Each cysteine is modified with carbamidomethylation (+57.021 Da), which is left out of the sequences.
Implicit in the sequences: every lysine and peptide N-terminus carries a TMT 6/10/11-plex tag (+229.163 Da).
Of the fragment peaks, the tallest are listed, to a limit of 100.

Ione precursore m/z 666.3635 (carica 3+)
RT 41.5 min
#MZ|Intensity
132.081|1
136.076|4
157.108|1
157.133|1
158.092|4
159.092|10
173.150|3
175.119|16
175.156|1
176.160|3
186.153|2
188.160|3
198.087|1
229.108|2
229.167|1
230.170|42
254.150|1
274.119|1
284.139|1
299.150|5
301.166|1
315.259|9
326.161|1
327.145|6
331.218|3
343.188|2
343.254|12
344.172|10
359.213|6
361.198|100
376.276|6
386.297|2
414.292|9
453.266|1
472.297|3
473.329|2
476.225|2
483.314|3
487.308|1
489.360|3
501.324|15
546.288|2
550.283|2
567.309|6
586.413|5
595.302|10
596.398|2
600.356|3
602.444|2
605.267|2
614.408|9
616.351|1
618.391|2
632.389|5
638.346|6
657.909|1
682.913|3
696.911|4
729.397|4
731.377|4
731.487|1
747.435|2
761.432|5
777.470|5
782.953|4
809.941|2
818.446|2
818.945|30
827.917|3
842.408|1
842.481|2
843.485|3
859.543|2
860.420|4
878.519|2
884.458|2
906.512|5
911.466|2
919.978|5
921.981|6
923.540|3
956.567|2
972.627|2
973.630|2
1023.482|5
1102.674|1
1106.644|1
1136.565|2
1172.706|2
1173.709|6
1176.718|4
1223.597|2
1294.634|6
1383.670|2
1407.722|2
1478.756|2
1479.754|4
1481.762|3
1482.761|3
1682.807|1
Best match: LASIYEKEEDWR
Certainty: almost certain, 99%
Molecular formula: C85[13C]8H143N19[15N]2O27
Precursor mass error: +0.8 ppm
Intensity explained: 65%
Backbone bonds with an ion: 11 of 11
From protein: COP9 signalosome complex subunit 4 (Cops4, Q68FS2)
Position in protein: 110-121
Species: Rattus norvegicus
Order not shown by the fragments: none
Annotated peaks:
- 136.076: immonium Y
- 157.108: y1-18
- 158.092: y1-17
- 159.092: immonium W
- 175.119: y1
- 230.170: tag ion
- 315.259: a1
- 343.188: y2-18
- 343.254: b1
- 344.172: y2-17
- 361.198: y2
- 386.297: a2
- 414.292: b2
- 473.329: a3
- 476.225: y3
- 483.314: b3-18
- 487.308: internal EK
- 501.324: b3
- 546.288: y6^2
- 586.413: a4
- 596.398: b4-18
- 605.267: y4
- 614.408: b4
- 616.351: internal EKE
- 632.389: b7^2
- 696.911: b8^2
- 731.377: internal KEED
- 761.432: b9^2
- 777.470: b5
- 809.941: b10-18^2
- 818.945: b10^2
- 827.917: y11^2
- 878.519: a6
- 906.512: b6
- 1383.670: y8
- 1478.756: y9-18
- 1479.754: y9-18+i

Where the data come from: Sample origin: Rattus norvegicus. Recorded for this sample: material: whole brain. Enzymatic digestion was performed using trypsin. The instrument in this experiment was Orbitrap Fusion; ions were fragmented by HCD.